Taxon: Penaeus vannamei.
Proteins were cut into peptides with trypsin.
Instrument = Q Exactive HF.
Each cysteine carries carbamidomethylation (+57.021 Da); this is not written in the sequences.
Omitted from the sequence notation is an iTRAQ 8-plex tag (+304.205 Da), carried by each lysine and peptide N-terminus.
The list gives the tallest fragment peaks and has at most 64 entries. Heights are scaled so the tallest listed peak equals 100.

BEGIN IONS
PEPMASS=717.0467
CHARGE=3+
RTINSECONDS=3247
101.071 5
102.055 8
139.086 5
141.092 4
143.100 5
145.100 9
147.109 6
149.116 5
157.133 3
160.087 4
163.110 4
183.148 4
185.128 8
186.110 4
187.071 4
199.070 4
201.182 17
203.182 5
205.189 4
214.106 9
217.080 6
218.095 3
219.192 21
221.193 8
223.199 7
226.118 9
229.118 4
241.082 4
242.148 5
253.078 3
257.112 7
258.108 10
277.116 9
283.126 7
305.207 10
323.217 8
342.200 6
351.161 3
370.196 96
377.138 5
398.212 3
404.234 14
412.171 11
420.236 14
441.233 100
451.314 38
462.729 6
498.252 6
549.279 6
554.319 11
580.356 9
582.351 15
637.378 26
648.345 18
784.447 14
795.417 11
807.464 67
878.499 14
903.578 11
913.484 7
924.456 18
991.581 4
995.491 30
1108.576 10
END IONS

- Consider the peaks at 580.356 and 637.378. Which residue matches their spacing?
  It works out to 57.022, which fits glycine (G) (residue mass 57.021).

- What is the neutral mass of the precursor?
  2148.118 Da, the result of (m/z minus 1.00728) times 3.

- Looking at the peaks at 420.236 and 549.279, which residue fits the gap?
  Observed difference: 129.043. Matching residue: glutamate (E). Residue mass: 129.043.

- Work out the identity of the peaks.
  451.314 (y1 +K), 580.356 (y2 +E), 637.378 (y3 +G), 784.447 (y4 +F), 913.484 (y5 +E), 420.236 (b1 +N[Deamidated]), 549.279 (b2 +E), 648.345 (b3 +V), 795.417 (b4 +F), 924.456 (b5 +E), 995.491 (b6 +A), 1108.576 (b7 +L), 101.071 (imm. Q), 102.055 (imm. E)

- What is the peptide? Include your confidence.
  * N[Deamidated]EVFEALQEFGEK (prob. 99%)

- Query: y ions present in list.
  y1, y2, y3, y4 and y5.